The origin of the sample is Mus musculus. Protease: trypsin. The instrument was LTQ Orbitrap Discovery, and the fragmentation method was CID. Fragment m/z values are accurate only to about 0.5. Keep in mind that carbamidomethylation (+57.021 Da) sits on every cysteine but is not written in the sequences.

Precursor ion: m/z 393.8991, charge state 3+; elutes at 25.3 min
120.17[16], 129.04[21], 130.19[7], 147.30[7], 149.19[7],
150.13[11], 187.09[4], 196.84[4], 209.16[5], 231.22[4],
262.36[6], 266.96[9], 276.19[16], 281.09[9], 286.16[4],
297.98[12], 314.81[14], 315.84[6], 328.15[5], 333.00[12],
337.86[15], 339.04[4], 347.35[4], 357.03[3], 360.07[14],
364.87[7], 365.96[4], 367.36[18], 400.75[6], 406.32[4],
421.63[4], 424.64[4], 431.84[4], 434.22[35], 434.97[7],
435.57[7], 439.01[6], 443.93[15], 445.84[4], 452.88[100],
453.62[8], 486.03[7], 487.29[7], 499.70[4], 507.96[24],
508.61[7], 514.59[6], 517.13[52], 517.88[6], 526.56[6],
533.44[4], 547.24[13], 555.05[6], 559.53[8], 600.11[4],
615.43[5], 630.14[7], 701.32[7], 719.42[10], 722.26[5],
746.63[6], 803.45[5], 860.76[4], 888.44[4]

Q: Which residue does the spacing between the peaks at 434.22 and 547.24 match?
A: The residue matching the gap of 113.02 is leucine or isoleucine (L/I), residue mass 113.08.

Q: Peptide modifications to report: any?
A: No, there is none to report.

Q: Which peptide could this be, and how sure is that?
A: FKGKATLTADK (prob. 0.99)

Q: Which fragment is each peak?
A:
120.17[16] [immonium F], 129.04[21] [y1-H2O+], 130.19[7] [?], 147.30[7] [?], 149.19[7] [?],
150.13[11] [?], 187.09[4] [?], 196.84[4] [?], 209.16[5] [?], 231.22[4] [?],
262.36[6] [?], 266.96[9] [b5++], 276.19[16] [b2+], 281.09[9] [?], 286.16[4] [?],
297.98[12] [?], 314.81[14] [?], 315.84[6] [?], 328.15[5] [?], 333.00[12] [y3+ or b3+],
337.86[15] [?], 339.04[4] [?], 347.35[4] [?], 357.03[3] [?], 360.07[14] [y7++],
364.87[7] [?], 365.96[4] [?], 367.36[18] [?], 400.75[6] [?], 406.32[4] [?],
421.63[4] [?], 424.64[4] [?], 431.84[4] [?], 434.22[35] [y4+], 434.97[7] [?],
435.57[7] [?], 439.01[6] [?], 443.93[15] [y9-H2O++], 445.84[4] [?], 452.88[100] [y9++],
453.62[8] [?], 486.03[7] [?], 487.29[7] [?], 499.70[4] [?], 507.96[24] [y10-H2O++],
508.61[7] [?], 514.59[6] [?], 517.13[52] [y10++ or b10++], 517.88[6] [?], 526.56[6] [?],
533.44[4] [?], 547.24[13] [y5+], 555.05[6] [?], 559.53[8] [?], 600.11[4] [?],
615.43[5] [?], 630.14[7] [?], 701.32[7] [?], 719.42[10] [y7+], 722.26[5] [?],
746.63[6] [?], 803.45[5] [?], 860.76[4] [?], 888.44[4] [?]

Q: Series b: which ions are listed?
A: b2 and b5.